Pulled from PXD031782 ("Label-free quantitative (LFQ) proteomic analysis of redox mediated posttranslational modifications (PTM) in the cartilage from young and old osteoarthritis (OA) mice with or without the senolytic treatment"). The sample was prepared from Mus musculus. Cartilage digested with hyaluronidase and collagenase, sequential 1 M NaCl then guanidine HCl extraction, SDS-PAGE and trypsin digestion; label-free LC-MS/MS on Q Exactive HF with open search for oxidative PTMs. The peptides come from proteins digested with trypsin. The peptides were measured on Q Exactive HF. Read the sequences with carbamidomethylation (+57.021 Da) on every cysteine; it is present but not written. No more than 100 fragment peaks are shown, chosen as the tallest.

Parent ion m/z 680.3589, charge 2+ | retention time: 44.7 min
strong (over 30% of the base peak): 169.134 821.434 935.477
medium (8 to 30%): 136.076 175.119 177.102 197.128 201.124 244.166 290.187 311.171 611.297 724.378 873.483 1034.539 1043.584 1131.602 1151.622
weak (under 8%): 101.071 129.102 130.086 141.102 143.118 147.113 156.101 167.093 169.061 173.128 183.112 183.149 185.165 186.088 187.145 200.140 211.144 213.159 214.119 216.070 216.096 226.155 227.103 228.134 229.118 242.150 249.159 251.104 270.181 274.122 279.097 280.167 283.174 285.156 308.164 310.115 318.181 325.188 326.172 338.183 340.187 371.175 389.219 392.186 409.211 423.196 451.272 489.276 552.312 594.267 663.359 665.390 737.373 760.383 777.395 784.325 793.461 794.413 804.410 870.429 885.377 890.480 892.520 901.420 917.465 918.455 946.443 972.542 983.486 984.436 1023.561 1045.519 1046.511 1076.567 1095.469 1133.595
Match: DIPVNPLCIYR
Estimated probability: 99%
Molecular formula: C61H98N16O17S | Mass error: +1.2 ppm | Bonds covered: 8 of 10 | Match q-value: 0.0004 | Protein: Antithrombin-III (Serpinc1, P32261) | Position in protein: 47-57 | Protein's organism: Mus musculus | Neutral mass: 1358.703 Da
Peak annotations:
ion	m/z
y1	175.12
y2	338.18
y4	611.30
y5	724.38
y6	821.43
y7	935.48
y8	1034.54
y9	1131.60
b2	229.12
b3	326.17
y4-NH3	594.27
y6-NH3	804.41
y7-NH3	918.46
b3-H2O	308.16
a2	201.12
int. PV-CO	169.13
int. IP-CO	183.15
int. PV	197.13
int. IP	211.14
int. VN	214.12
int. LC	274.12
int. PVN	311.17
int. NPL	325.19
int. PLC	371.18
Imm-Y	136.08